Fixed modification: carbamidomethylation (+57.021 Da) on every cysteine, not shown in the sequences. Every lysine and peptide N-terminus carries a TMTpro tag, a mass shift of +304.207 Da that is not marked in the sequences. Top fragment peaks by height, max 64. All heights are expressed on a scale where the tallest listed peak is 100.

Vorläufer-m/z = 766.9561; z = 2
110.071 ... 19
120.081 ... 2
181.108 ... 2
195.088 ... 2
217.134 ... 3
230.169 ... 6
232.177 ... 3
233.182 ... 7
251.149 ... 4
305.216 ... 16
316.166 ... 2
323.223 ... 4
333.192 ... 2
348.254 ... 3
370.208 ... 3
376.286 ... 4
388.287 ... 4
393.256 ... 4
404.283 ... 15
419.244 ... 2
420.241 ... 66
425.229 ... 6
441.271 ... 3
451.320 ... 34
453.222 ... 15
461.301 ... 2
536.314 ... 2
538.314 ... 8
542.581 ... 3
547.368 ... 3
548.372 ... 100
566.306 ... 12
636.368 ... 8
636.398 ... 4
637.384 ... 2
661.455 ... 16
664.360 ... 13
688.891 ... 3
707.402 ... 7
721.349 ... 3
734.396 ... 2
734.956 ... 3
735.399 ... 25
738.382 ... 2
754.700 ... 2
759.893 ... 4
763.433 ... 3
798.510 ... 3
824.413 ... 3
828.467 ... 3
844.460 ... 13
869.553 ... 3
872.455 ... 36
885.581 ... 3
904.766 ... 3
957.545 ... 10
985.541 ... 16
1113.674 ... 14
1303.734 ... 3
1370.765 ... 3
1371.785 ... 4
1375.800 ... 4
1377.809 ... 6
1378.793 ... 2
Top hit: DPFAHLPK
Reliability: 99%
Modified residues: only the fixed ones
Precursor mass error: -2.1 ppm
Bond coverage: 6 of 7
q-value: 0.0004
Taxon: Homo sapiens
Residues the ladder does not order: P2-F3
Fragment annotation: 110.071 imm. H | 120.081 imm. F | 251.149 internal HL | 305.216 tag ion | 316.166 internal PFA | 420.241 b(1)+ | 451.320 y(1)+ | 453.222 internal PFAH | 548.372 y(2)+ | 566.306 internal PFAHL | 636.368 a(3)+ | 661.455 y(3)+ | 664.360 b(3)+ | 707.402 a(4)+ | 735.399 b(4)+ | 798.510 y(4)+ | 844.460 a(5)+ | 869.553 y(5)+ | 872.455 b(5)+ | 957.545 a(6)+ | 985.541 b(6)+ | 1113.674 y(7)+

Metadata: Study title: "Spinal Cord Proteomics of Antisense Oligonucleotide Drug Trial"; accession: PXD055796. The analysed material came from Homo sapiens. Recorded for this sample: run type: fraction series; material: spinal cord tissue; extract: high-pH reversed-phase peptide fraction; fraction: 05. Protein cleavage by trypsin. Spectra from Orbitrap Astral, fragmentation method HCD.